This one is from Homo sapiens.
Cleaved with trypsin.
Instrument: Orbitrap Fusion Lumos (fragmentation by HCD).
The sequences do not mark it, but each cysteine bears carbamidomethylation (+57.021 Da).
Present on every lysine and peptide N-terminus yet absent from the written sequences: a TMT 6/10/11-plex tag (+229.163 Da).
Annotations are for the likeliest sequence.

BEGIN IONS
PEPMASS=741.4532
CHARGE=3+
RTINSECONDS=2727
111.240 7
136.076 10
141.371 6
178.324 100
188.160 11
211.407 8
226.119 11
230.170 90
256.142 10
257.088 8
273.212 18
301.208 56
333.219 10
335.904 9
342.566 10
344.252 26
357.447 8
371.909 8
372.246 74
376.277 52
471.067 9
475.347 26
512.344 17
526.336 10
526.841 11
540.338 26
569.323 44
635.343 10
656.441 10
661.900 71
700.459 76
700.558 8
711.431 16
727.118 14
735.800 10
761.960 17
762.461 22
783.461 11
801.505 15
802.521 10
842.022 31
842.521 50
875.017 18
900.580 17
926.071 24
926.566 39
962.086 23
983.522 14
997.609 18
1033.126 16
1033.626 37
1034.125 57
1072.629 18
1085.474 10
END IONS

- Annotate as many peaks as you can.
  internal-PQ 226.119; whole tag 230.170; a1 273.212; b1 301.208; a2 344.252; b2 372.246; y1 376.277; y2 475.347; a4 512.344; b7(2+) 526.336; b7(2+) M+1 526.841; b4 540.338; b10(2+) 661.900; y4 700.459; b11(2+) 711.431; b12(2+) 761.960; b12(2+) M+1 762.461; internal-PGKVGD 783.461; y5 801.505; y12(2+) 842.022; y12(2+) M+1 842.521; y6 900.580; y14(2+) 926.071; y14(2+) M+1 926.566; y7-H2O 997.609; y8 1072.629

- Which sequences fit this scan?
  #1 AAPAPGKVGDVTPQVK - near certain, 99%

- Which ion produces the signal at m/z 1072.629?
  The m/z 1072.629 peak is y8, meaning the last 8 residues (GDVTPQVK), charge 1+.

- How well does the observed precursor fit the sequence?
  We calculate m/z 741.4540, so the error is -1.1 ppm.

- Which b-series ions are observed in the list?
  b1, b2, b4, b7, b10, b11 and b12.

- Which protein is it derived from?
  Treacle protein (TCOF1, Q13428), residues 238 to 253.